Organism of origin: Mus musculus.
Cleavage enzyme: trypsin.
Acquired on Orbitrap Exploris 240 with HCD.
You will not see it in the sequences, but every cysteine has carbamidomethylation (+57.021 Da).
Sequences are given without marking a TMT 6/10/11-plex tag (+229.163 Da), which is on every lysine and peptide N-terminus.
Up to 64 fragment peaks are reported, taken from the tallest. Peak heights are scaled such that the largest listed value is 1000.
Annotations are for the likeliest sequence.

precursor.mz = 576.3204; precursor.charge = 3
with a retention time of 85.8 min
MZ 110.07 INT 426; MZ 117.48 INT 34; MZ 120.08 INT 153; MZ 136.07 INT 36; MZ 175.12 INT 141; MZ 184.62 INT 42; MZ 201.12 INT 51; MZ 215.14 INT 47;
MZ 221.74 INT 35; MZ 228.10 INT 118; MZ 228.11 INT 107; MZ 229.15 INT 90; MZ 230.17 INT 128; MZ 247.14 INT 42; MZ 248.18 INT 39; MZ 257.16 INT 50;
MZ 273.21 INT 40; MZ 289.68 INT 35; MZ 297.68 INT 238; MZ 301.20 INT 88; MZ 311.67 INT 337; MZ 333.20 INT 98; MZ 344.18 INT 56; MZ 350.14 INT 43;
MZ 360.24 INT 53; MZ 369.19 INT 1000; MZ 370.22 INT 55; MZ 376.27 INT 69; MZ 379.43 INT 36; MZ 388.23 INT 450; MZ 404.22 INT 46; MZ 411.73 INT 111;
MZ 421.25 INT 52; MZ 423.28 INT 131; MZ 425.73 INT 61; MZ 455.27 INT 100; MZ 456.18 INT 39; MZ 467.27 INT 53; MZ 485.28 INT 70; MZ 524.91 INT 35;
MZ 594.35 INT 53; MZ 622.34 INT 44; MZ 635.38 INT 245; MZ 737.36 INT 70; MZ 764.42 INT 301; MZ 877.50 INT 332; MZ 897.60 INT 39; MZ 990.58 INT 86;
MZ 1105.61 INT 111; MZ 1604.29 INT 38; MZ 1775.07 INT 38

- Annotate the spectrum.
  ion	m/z
b5^2+	369.19
b2	388.23
imm(H)	110.07
b4^2+	311.67
y7	877.50
y6	764.42
y5	635.38
imm(F)	120.08
y1	175.12
whole tag	230.17
y9	1105.61
b1	301.20
y8	990.58
b3	485.28
b5	737.36
b6^2+	425.73
internal-LET	344.18
b2-H2O	370.22
a4	594.35
a2	360.24
b3-H2O	467.27
y3	421.25
y2-NH3	257.16
internal-TI	215.14
y3-NH3	404.22
b4	622.34
internal-PHD	350.14
internal-FV	247.14
a1	273.21

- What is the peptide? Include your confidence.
  ASPHDILETIFVR
Match confidence: 99%
Close rivals: none in contention

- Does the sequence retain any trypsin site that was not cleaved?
  Zero missed sites.